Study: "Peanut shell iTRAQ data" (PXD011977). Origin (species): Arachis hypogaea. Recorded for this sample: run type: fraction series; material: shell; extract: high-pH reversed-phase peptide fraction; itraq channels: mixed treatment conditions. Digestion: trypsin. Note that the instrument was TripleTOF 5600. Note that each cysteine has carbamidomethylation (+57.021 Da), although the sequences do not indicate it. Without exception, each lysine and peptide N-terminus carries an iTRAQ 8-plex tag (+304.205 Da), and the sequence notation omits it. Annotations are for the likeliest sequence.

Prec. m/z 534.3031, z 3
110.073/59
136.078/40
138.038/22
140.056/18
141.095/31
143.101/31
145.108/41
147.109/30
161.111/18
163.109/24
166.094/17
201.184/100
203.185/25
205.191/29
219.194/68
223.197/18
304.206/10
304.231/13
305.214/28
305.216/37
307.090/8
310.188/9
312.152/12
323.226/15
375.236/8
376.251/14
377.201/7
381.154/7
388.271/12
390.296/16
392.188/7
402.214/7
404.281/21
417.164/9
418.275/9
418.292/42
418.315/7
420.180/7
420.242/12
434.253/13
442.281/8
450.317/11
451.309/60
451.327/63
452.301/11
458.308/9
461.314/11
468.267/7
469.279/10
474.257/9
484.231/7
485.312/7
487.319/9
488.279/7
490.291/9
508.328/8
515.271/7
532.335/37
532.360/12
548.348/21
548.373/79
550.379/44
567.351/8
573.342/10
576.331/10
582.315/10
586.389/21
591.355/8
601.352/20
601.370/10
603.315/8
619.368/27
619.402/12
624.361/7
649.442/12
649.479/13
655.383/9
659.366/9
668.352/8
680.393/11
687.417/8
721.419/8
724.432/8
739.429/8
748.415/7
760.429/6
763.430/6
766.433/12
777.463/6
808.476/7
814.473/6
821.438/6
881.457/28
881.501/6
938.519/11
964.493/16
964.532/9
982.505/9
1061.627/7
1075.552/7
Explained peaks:
y1 +K 451.309
y3 +AP 619.402
b1 +I 418.292
b2 +N 532.335
b3 +S 619.368
b4 +F 766.433
b5 +D 881.457
b6 +T 982.505
y6-H2O 964.532
b3-H2O 601.352
b4-H2O 748.415
b6-H2O 964.493
a1 390.296
cleaved tag 305.214
Proposed peptides:
* INSFDTAPK [99%]
Molecular formula: C58[13C]14H117N17[15N]2O21 | Intensity explained: 19% | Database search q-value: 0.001 | Observed mass: 1599.887 Da | Residues the ladder does not order: A7-P8